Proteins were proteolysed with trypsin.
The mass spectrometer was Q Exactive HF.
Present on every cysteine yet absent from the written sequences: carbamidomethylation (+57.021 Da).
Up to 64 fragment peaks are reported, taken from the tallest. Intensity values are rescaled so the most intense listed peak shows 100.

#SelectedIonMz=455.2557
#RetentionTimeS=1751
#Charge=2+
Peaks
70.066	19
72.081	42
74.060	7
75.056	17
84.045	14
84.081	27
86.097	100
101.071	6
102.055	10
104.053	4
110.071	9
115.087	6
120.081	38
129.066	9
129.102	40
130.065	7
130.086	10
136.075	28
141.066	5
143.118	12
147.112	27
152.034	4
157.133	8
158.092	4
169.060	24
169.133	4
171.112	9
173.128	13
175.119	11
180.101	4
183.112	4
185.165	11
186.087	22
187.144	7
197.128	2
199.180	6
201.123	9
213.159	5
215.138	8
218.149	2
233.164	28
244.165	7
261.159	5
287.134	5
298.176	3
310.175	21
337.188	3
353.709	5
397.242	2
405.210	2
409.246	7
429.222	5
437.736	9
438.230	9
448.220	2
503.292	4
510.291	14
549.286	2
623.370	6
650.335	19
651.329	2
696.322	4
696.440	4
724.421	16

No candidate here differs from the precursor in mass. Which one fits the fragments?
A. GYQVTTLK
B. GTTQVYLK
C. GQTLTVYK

The peptide is GQTLTVYK (C).

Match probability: 0.99
What each peak is: 86.097 = immonium L/I; 72.081 = immonium V; 129.102 = y(1)-H2O+; 136.075 = immonium Y; 84.081 = immonium K-NH3; 147.112 = y(1)+; 169.060 = b(2)-NH3+; 186.087 = b(2)+; 310.175 = y(2)+; 724.421 = y(6)+; 510.291 = y(4)+; 84.045 = immonium Q-NH3; 173.128 = internal TV-CO; 130.086 = y(1)-NH3+; 201.123 = internal TV; 215.138 = internal TL; 187.144 = internal TL-CO; 409.246 = y(3)+; 74.060 = immonium T; 623.370 = y(5)+; 101.071 = immonium Q; 353.709 = y(6)-H2O++; 287.134 = b(3)+; 158.092 = a(2)+; 183.112 = internal TV-H2O; 197.128 = internal TL-H2O